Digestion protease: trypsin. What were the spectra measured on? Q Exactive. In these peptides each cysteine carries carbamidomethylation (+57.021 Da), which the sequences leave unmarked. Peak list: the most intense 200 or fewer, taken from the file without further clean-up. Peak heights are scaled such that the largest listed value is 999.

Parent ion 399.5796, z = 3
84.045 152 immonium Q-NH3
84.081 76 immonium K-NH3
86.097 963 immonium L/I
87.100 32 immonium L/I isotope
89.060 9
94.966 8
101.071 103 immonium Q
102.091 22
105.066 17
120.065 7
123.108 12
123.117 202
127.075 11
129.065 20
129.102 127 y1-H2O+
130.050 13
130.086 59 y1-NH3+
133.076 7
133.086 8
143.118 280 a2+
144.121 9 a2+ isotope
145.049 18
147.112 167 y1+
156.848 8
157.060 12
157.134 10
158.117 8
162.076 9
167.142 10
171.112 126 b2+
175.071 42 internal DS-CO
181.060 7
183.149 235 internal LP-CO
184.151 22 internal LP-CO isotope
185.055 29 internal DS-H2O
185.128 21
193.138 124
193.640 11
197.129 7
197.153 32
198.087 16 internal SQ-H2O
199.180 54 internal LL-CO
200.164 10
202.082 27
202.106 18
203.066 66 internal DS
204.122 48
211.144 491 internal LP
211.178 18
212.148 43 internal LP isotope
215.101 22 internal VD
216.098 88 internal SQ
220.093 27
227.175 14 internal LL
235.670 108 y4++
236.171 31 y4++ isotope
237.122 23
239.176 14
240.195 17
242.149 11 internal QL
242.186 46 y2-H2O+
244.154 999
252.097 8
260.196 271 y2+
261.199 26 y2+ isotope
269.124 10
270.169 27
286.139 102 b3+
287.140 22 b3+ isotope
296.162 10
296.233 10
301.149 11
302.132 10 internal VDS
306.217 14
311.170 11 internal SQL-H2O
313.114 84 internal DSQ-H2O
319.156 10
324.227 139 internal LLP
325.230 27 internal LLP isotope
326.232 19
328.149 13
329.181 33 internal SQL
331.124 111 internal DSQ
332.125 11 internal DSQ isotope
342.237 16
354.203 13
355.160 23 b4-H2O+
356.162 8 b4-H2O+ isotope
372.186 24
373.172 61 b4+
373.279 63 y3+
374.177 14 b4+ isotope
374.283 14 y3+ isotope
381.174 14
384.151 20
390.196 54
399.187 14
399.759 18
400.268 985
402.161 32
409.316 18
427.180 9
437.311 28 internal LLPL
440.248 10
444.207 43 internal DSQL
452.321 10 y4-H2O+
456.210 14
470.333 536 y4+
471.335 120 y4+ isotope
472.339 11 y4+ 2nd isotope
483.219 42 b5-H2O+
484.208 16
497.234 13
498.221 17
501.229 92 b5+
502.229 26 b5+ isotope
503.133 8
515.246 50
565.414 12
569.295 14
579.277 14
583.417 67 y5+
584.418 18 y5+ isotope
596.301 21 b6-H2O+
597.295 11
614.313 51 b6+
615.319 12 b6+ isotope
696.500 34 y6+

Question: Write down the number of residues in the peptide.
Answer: Length: 11 residues.

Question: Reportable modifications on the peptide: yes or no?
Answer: The answer is no.

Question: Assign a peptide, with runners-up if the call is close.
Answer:
1. AVDSQLLPLIK 0.99

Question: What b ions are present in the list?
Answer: b2, b3, b4, b5 and b6.

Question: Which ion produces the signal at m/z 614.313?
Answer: The peak at m/z 614.313 comes from b6+, that is, the first 6 residues (AVDSQL), charge 1+.